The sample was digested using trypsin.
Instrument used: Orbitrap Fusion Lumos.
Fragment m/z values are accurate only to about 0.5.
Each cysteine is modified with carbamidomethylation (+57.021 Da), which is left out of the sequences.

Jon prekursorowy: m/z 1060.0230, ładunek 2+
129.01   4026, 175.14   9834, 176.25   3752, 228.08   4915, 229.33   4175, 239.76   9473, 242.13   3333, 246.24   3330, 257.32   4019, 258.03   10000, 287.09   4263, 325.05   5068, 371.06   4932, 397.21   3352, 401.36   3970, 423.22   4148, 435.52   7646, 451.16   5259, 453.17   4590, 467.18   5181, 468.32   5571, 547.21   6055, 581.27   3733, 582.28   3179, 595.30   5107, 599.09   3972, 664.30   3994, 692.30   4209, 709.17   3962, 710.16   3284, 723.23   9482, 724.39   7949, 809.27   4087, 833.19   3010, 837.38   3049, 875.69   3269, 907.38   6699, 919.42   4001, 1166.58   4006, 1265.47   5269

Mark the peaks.
175.14 -> y1 | 467.18 -> y3 | 595.30 -> y4 | 723.23 -> y5 | 907.38 -> y7 | 258.03 -> b2 | 371.06 -> b3 | 599.09 -> b5 | 581.27 -> b5-H2O | 709.17 -> b6-H2O | 837.38 -> b7-H2O

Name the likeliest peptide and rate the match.
EQLNNQKVEEAIQQYER, 99%

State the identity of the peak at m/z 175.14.
Ion: y1. m/z: 175.14. Corresponds to the last residue (R), charge 1+.

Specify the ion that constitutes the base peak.
The peak at m/z 258.03 is b2: the first 2 residues (EQ), charge 1+.

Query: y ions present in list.
y1, y3, y4, y5 and y7.